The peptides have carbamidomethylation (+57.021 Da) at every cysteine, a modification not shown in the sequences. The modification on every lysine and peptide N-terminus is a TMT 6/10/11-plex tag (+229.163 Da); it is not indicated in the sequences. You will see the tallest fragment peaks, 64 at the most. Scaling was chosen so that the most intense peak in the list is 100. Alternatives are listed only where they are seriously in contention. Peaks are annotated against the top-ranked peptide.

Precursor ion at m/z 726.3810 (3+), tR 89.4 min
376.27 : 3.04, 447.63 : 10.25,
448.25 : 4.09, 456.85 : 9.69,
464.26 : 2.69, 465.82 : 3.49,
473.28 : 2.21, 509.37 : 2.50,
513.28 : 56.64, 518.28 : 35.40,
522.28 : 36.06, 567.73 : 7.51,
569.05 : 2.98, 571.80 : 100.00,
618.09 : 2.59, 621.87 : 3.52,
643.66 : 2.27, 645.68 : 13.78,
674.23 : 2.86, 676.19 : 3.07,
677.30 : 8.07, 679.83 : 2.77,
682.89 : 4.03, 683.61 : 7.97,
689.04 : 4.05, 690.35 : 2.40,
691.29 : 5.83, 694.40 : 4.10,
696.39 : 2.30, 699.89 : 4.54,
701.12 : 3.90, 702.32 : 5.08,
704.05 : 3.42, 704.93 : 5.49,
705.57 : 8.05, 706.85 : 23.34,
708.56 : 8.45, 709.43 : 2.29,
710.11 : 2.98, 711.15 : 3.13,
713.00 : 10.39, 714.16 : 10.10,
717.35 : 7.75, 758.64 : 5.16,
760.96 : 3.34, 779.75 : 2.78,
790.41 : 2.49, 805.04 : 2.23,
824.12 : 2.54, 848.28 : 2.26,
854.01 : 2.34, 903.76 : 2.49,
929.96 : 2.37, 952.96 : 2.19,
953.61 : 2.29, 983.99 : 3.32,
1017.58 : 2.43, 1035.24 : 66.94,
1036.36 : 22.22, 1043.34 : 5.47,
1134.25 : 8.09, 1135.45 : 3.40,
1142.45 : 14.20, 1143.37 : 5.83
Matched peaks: y8 (1035.24), y8²⁺ (518.28), y9 +V (1134.25), y9²⁺ (567.73), b8 (1043.34), b8²⁺ (522.28), b9 +V (1142.45), b9²⁺ (571.80), b11²⁺ +PL (677.30), b8-H2O²⁺ (513.28), y8 13C (1036.36), b9 13C (1143.37)
Peptide: DNGVLTTLVPLDYEDQR, low

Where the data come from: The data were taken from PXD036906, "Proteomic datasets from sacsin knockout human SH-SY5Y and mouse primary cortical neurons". In terms of species, the sample is from Mus musculus. Protease: trypsin. Fragmentation technique: CID. Fragment tolerance: 0.5 m/z.